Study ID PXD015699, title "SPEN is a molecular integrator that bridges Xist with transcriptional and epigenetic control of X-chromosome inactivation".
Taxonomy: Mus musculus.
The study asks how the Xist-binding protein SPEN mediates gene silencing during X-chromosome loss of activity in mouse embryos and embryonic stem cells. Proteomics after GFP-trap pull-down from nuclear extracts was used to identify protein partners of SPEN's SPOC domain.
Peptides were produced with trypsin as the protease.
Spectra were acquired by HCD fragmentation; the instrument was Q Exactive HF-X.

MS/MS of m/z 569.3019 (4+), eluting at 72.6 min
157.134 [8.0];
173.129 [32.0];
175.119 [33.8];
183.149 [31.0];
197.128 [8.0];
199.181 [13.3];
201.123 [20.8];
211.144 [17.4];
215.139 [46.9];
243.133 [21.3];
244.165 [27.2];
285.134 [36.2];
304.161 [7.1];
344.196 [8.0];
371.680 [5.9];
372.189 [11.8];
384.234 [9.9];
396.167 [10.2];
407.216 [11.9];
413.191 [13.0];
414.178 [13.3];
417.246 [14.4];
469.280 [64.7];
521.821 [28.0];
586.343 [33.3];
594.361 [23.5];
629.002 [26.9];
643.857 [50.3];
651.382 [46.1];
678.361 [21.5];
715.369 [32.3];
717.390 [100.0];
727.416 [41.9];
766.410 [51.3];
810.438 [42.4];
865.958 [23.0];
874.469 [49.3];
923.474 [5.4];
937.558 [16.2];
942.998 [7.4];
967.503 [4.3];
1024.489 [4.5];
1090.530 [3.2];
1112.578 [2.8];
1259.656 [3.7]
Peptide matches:
1) LEFHQSVFDELRDKLLER (99%)
Modifications: none
Molecular formula: C102H160N28O31
Monoisotopic mass: 2273.1804 Da
Precursor error: -0.9 ppm
Explained intensity: 53%
Protein: Negative elongation factor B (Nelfb, Q8C4Y3)
Organism: Mus musculus
Residues the ladder does not order: L1-E2, L11-L15
Matched peaks: y1 at 175.119; y2 at 304.161; y3 at 417.246; y8++ at 521.821; y9++ at 586.343; y10++ at 643.857; y11++ at 717.390; y13++ at 810.438; y14++ at 874.469; y15++ at 942.998; y15+++ at 629.002; b2 at 243.133; b6++ at 371.680; y14-NH3++ at 865.958; b3-H2O at 372.189; a2 at 215.139; int(FH) at 285.134; int(EFH-H2O) at 396.167; int(FHQ) at 413.191; int(EFH) at 414.178